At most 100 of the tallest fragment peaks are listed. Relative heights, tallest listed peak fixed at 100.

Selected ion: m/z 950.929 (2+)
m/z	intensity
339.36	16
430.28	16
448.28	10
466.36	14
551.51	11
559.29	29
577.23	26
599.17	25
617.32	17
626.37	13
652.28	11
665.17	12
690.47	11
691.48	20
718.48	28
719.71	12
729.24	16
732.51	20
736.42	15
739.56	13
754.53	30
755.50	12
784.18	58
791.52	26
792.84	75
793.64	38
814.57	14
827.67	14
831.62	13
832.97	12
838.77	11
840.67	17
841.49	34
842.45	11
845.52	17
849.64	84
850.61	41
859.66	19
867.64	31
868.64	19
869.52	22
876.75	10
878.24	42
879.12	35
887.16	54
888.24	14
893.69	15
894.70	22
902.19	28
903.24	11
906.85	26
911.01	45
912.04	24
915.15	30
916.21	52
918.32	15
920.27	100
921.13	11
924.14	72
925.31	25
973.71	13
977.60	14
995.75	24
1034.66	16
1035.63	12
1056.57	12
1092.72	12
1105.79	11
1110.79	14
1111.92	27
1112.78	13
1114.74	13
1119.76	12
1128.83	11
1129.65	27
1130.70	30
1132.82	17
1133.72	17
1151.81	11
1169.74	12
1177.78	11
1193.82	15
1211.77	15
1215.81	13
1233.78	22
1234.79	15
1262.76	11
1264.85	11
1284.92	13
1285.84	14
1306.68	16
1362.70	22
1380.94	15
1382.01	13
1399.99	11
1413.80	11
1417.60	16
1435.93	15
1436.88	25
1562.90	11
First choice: NSDGFFTHKLHEFDGK + a sodium ion in place of a proton (+21.982 Da) (site open)
Posterior probability: 0.90
Other candidates: -
Precursor neutral mass: 1899.843 Da
Fragment annotation: y4 466.36, y5 617.32, y6 754.53, y6 isotope 755.50, b14^2 or y7-H2O 849.64, y7 867.64, y7 isotope 868.64, b15^2 878.24, y8 995.75, b9 1034.66, b9 isotope 1035.63, y9-H2O 1114.74, b10-H2O 1129.65, b10-NH3 1130.70, y9 1132.82, y10-H2O 1215.81, y10 1233.78, y10 isotope 1234.79, b11 1284.92, y11 1380.94, y11 isotope 1382.01, b12 1435.93

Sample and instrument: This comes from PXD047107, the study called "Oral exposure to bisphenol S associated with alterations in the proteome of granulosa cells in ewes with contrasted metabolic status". This sample is of Ovis aries origin. Conditions of this sample: strain: Ile-de-France; material: granulosa cells from preovulatory follicles; fraction: gel band 2. Digestion protease: trypsin. Which instrument? LTQ Orbitrap Velos. Fragment m/z values are accurate only to about 0.5.